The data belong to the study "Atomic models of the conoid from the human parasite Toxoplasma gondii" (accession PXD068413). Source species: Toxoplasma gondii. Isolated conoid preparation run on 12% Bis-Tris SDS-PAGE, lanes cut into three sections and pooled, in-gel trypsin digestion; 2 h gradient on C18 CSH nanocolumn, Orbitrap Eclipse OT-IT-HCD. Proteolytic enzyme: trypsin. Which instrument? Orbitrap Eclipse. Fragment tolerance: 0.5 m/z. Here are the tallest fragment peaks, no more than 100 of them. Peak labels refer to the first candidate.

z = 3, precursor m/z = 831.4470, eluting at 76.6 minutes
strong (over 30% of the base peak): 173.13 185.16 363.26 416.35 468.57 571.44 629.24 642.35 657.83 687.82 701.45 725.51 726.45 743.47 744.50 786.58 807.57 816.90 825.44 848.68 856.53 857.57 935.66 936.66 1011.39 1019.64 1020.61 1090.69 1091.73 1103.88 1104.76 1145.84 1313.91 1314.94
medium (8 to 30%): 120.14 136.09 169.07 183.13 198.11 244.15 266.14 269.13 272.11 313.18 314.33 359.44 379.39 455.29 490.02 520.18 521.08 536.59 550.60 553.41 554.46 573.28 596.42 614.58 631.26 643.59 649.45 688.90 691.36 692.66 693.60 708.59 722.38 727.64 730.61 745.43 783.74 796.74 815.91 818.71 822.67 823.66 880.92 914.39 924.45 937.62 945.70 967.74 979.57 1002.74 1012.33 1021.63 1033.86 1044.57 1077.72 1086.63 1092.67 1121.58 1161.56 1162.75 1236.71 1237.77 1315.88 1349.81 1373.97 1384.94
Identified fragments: 416.35 (y3 +LRK); 725.51 (y6 +PPD); 363.26 (y6++); 935.66 (y8 +PL); 468.57 (y8++); 1145.84 (y10 +PL); 1313.91 (y12 +PA); 657.83 (y12++); 1384.94 (y13 +A); 880.92 (y16++ +EFV); 967.74 (y18++ +SS); 1011.39 (y19++ +S); 1103.88 (y21++ +GQ); 708.59 (y6-NH3); 198.11 (b3-H2O); 269.13 (b4-H2O); 455.29 (b6-NH3); 924.45 (y17++ or b20-H2O++); 120.14 (immonium F); 726.45 (y6 13C); 936.66 (y8 13C); 1314.94 (y12 13C)
Leading candidate: GASAGQSSSEFVAPAPLPLPPDLRK
Assignment confidence: secure
Modifications: none | Calculated mass: 2491.3071 Da | Precursor mass error: +4.8 ppm | Bonds covered: 10 of 24 | Protein: Apicomplexan specific, related protein (TGME49_219500, S8FZF3) | Location: 149-173 | Taxon: Toxoplasma gondii | Neutral mass: 2491.319 Da